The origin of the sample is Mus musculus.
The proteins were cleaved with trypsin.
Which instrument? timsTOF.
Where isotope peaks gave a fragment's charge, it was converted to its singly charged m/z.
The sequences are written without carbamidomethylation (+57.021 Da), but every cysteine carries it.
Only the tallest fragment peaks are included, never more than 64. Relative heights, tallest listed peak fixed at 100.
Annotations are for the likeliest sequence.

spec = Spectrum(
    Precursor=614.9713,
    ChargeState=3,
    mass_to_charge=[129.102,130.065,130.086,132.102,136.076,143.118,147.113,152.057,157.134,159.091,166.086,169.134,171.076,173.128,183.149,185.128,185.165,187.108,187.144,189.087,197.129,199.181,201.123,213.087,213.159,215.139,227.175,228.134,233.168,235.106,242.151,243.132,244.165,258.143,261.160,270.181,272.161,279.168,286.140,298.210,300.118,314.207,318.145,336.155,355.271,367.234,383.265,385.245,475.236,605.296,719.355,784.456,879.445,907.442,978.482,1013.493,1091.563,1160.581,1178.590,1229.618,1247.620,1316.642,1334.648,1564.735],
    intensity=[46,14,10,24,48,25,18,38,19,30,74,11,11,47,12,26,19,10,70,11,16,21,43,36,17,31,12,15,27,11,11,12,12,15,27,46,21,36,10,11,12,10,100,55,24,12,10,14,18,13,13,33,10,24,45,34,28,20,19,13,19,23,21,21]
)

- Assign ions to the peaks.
  166.086: y1 +F
279.168: y2 +L
201.123: b2 +SL
314.207: b3 +L
907.442: b8
978.482: b9 +A
1091.563: b10 +L
1178.590: b11 +S
1564.735: b15
261.160: y2-H2O
605.296: b6-H2O
1160.581: b11-H2O
1247.620: b12-H2O
1334.648: b13-H2O
173.128: a2
879.445: a8
272.161: internal ALS
300.118: internal SPD

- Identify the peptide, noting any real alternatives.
  SLLHGDFHALSSSPDLF
Conf.: very high

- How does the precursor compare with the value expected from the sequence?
  Calculated m/z 614.9722 implies an error of -1.5 ppm.

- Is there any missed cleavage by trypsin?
  No missed cleavages.